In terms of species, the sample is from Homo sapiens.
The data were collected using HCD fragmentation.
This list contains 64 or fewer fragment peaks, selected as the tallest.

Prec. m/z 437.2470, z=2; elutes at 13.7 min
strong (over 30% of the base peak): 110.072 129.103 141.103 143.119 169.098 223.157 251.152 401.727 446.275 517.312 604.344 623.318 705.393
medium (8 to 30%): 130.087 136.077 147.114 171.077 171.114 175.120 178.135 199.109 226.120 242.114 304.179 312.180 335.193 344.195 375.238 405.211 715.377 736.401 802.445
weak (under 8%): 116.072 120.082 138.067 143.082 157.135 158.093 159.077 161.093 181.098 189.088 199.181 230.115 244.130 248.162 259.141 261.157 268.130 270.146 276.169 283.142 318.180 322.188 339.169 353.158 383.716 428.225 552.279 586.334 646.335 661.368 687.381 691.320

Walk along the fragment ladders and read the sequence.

Neutral mass 872.479 Da (precursor m/z 437.2470, 2+).

y series (read from the C-terminus; start 19.018, water plus a proton):
y1 175.120: +156.102 = R
y2 276.169: +101.049 = T
y3 375.238: +99.069 = V
y4 446.275: +71.037 = A
y5 517.312: +71.037 = A
y6 604.344: +87.032 = S
y7 705.393: +101.049 = T
y8 802.445: +97.052 = P
The whole peptide (MH+) lies 71.04 above the last y ion, matching A

b series from the N-terminal end, starting value H+ (1.007):
b2 169.098: +168.091 = a mass that would fit A + P
b3 270.146: +101.048 = T

The peptide that matches is APTSAAVTR, with a calculated mass of 872.472 Da.

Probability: 0.99
Labelled peaks:
- 141.103: a2
- 143.082: int AA
- 143.119: int AV-CO
- 158.093: y1-NH3
- 159.077: int SA
- 161.093: int TS-CO
- 169.098: b2
- 171.077: int TS-H2O
- 171.114: int AV
- 175.120: y1
- 181.098: int PT-H2O
- 189.088: int TS
- 199.109: int PT
- 230.115: int SAA
- 259.141: y2-NH3
- 270.146: b3
- 276.169: y2
- 339.169: b4-H2O
- 344.195: y7-H2O²⁺
- 375.238: y3
- 401.727: y8²⁺
- 446.275: y4
- 517.312: y5
- 586.334: y6-H2O
- 604.344: y6
- 687.381: y7-H2O
- 705.393: y7
- 802.445: y8